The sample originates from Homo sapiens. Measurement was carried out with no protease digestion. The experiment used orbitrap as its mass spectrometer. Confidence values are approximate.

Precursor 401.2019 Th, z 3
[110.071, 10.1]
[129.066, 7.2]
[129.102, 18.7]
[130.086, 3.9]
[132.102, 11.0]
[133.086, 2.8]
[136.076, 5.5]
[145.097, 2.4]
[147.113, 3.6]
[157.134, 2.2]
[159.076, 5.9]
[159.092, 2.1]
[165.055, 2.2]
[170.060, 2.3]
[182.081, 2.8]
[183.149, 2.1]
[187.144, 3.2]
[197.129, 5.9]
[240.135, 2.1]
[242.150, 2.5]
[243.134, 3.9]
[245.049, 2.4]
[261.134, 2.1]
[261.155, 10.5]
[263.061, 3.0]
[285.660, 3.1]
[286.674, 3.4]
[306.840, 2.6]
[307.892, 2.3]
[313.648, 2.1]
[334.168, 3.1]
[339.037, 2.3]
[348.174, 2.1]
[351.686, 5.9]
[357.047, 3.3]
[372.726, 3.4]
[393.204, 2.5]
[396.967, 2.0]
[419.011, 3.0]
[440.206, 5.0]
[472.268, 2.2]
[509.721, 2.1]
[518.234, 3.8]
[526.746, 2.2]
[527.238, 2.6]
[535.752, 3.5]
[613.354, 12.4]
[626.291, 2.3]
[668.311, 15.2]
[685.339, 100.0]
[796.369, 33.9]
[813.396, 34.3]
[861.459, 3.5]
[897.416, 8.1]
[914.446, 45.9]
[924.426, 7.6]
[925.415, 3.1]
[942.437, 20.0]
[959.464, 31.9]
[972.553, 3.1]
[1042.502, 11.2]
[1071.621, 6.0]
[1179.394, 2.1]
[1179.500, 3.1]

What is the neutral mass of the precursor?
1200.584 Da. Working: subtract the proton mass 1.00728 from the m/z, then multiply by 3.

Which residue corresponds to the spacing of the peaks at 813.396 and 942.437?
Measured gap 129.041 versus residue mass 129.043: a match to glutamate (E).

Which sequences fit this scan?
RQREDQEQL, firm

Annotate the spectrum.
132.102 y1; 242.150 y2-18; 243.134 y2-17; 285.660 b4(2+); 334.168 b5-18(2+); 526.746 b8-18(2+); 527.238 b8-17(2+); 535.752 b8(2+); 668.311 b5-17; 685.339 b5; 796.369 b6-17; 813.396 b6; 914.446 a7; 924.426 b7-18; 925.415 b7-17; 942.437 b7

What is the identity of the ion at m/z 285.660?
For m/z 285.660, the assignment is b4(2+): the first 4 residues (RQRE), charge 2+.

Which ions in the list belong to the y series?
y1.